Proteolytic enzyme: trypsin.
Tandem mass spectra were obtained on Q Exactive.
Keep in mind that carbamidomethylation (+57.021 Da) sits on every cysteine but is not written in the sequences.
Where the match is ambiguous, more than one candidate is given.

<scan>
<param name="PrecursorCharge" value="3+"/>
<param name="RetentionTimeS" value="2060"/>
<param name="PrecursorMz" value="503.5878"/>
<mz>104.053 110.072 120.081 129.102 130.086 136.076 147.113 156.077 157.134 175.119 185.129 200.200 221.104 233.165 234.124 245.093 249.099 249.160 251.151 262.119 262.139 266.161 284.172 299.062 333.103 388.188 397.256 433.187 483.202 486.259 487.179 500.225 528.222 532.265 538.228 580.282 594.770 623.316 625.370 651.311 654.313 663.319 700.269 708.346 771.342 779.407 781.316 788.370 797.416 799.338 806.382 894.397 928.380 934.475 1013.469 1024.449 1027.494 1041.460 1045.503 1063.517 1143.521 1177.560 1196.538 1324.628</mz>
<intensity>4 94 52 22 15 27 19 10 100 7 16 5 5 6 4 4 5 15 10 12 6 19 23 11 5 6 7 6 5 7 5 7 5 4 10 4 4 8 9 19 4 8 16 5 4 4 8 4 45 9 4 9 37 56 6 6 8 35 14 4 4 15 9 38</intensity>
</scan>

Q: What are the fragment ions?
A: y1 (147.113), y2 (284.172), y3 (397.256), y5 (625.370), y7 (797.416), y8 (934.475), y9 (1063.517), y9++ (532.265), y10 (1177.560), y11 (1324.628), b2 (185.129), y1-H2O (129.102), y1-NH3 (130.086), y2-H2O (266.161), y7-H2O (779.407), y9-H2O (1045.503), y10-H2O++ (580.282), a2 (157.134), internal FN-CO (234.124), internal LH (251.151), internal FN (262.119), internal FNEH (528.222), H immonium (110.072), F immonium (120.081)

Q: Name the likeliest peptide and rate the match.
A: ALFNEHGDVELHK
Posterior probability: 0.99
Other possibilities: none found

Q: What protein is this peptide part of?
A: Ribonucleoside-diphosphate reductase subunit beta (nrdB, A0A0B7GXB1, Treponema phagedenis), residues 12 to 24.

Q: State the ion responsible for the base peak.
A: The ion observed at m/z 157.134 is a2. It represents the first 2 residues (AL), charge 1+, minus CO.

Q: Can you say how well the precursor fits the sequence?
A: Compared with the calculated m/z (503.5879), the error amounts to -0.2 ppm.